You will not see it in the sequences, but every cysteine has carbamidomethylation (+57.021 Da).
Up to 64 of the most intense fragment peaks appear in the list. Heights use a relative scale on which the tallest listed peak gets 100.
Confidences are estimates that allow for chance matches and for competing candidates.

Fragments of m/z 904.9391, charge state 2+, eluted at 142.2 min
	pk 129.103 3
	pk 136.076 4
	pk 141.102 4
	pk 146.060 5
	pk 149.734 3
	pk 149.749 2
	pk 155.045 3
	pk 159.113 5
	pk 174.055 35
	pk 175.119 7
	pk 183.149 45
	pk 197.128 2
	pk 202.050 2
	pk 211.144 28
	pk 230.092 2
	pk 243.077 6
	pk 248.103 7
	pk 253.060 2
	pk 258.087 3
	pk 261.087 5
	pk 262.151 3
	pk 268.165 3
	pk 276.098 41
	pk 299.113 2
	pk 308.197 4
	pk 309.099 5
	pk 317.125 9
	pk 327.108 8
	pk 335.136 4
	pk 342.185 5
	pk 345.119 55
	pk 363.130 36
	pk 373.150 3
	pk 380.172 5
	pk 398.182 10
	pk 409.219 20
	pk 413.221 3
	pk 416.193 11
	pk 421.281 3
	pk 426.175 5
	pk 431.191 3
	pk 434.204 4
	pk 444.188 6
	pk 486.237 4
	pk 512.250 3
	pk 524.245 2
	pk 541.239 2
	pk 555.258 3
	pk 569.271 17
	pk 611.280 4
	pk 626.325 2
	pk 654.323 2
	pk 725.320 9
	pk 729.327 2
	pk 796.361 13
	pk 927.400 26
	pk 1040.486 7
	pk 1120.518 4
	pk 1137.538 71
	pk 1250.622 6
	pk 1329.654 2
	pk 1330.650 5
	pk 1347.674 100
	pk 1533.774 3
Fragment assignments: 175.12 = y(1) | 183.15 = int(PL-CO) | 197.13 = int(VP) | 211.14 = int(PL) | 248.10 = a(2) | 258.09 = b(2)-H2O | 262.15 = y(2) | 276.10 = b(2) | 308.20 = int(PLP) | 335.14 = a(3) | 342.19 = int(PIM) | 345.12 = b(3)-H2O | 363.13 = b(3) | 409.22 = y(3) | 413.22 = int(PIMA) | 421.28 = int(PLPI) | 444.19 = b(4)-H2O | 524.25 = y(4) | 541.24 = b(5)-H2O | 569.27 = y(10)++ | 611.28 = y(5) | 654.32 = b(6)-H2O | 725.32 = y(6) | 796.36 = y(7) | 927.40 = y(8) | 1040.49 = y(9) | 1120.52 = y(10)-NH3 | 1137.54 = y(10) | 1250.62 = y(11) | 1329.65 = y(12)-H2O | 1330.65 = y(12)-NH3 | 1347.67 = y(12) | 1533.77 = y(14)
Rank 1: GW(+31.99)SVPLPIMANSDFSR
Confidence: fairly high, 90%
Elemental formula: C80H121N21O25S
Monoisotopic mass: 1807.8563 Da
Explained intensity: 77%
Bonds covered: 14 of 15
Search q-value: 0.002
Neutral mass: 1807.864 Da
Residues the ladder does not order: G1-W2

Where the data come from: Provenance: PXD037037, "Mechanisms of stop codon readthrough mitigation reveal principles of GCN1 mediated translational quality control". Organisms in this study: Caenorhabditis elegans and Homo sapiens. Digestion protease: trypsin. MS2 spectra: HCD, acquired on Q Exactive HF.